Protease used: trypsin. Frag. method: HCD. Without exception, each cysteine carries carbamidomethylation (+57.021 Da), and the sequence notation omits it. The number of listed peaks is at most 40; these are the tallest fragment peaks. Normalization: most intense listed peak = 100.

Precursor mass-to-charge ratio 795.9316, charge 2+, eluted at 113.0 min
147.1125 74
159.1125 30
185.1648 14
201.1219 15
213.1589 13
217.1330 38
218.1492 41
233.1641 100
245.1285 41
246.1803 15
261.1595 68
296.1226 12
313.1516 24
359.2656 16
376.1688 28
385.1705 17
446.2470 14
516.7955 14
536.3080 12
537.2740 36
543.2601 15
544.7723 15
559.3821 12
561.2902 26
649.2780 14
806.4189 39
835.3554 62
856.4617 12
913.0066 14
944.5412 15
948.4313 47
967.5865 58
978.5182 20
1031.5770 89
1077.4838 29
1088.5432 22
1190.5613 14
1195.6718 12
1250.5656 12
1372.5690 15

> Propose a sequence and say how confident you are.
FLANNPDM[Oxidation]ITVLVK (prob. 99%)

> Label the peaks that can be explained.
147.1125 → y1
233.1641 → a2
246.1803 → y2
261.1595 → b2
359.2656 → y3
543.2601 → b5-NH3
559.3821 → y5
967.5865 → y9-CH4SO
1031.5770 → y9
1195.6718 → y11-CH4SO
Looks chimeric with: ETTALEIWNDTDGK (2+, m/z 796.88): y6 649.2780, y7 835.3554, y9 1077.4838, y10 1190.5613